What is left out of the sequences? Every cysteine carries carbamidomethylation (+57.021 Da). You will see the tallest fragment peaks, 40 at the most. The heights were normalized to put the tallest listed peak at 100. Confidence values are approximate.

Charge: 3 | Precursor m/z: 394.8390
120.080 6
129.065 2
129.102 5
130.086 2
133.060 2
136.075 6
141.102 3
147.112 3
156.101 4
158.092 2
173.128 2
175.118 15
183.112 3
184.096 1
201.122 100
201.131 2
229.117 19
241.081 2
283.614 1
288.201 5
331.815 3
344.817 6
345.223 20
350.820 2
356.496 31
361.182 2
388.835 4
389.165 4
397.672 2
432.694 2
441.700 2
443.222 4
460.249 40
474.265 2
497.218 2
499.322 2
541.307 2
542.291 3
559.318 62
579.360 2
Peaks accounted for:
ion	m/z
y1-NH3	158.092
y1	175.118
y9^3+	356.496
y3	361.182
precursor-H2O^3+	388.835
precursor-NH3^3+	389.165
y7-H2O^2+	432.694
y7^2+	441.700
y4	474.265
y8-NH3^2+	497.218
What it could be:
1) DGQELQIADR with a calcium ion in place of two protons (+37.947 Da) (unlocalised) 0.30
Precursor neutral mass: 1181.495 Da

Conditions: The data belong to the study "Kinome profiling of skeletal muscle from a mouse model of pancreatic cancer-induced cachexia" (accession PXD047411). Origin (species): Mus musculus. Experimental condition: strain: C57BL/6J; material: quadriceps muscle; extract: multiplexed kinase inhibitor bead enrichment. The protease used was trypsin. The mass spectrometer used was Q Exactive HF, with HCD as the fragmentation method.